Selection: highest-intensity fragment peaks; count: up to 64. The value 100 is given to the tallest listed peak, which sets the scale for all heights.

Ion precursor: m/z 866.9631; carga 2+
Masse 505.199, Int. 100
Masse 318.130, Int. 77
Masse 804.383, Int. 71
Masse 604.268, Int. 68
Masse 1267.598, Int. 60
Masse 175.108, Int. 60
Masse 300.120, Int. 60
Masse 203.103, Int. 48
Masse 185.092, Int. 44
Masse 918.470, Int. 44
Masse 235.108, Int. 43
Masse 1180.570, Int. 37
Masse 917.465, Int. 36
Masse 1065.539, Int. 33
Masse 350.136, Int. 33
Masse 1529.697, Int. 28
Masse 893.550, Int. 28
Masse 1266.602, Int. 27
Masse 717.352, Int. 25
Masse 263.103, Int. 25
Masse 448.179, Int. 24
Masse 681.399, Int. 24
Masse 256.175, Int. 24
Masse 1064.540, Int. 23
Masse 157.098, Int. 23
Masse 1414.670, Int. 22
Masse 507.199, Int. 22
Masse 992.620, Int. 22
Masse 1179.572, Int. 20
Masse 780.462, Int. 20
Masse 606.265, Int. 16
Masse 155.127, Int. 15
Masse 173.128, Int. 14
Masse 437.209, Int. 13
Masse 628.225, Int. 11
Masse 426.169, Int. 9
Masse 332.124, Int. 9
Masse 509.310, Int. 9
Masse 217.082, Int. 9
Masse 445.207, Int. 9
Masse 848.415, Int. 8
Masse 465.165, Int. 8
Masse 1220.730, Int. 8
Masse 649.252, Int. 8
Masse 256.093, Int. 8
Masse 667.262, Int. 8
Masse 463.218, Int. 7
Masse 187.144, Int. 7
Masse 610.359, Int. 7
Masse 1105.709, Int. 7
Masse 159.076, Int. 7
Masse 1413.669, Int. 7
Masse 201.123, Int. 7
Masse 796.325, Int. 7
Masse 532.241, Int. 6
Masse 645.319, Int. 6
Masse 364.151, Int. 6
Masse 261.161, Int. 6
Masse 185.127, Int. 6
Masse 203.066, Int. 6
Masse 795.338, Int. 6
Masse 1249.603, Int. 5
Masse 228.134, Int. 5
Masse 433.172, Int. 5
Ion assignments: 185.127 = y1, 509.310 = y4, 610.359 = y5, 681.399 = y6, 780.462 = y7, 893.550 = y8, 992.620 = y9, 1105.709 = y10, 1220.730 = y11, 203.066 = b2, 350.136 = b3, 628.225 = b5, 332.124 = b3-H2O
Leading candidate: SDFYDIVLVATPLNR[+10.0083]
ID confidence: 90%
Alternative assignments: n/a
Formula: C73[13C]6H123N15[15N]4O24 | Monoisotopic mass: 1731.9071 Da | Explained intensity: 13% | Bond coverage: 11 of 14 | Species: Homo sapiens | Observed mass: 1731.912 Da | Order not fixed by the main ion series: S1-D2, P12-N14

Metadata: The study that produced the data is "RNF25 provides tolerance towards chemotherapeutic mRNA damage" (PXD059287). Sample species: Homo sapiens. The sample: strain: HAP1; material: cells; dose: 5 µM; time: 4 hours; extract: diGly (ubiquitin remnant) peptide enrichment. Proteins were subjected to digestion with trypsin. Mass spectrometer Q Exactive Plus, fragmentation HCD.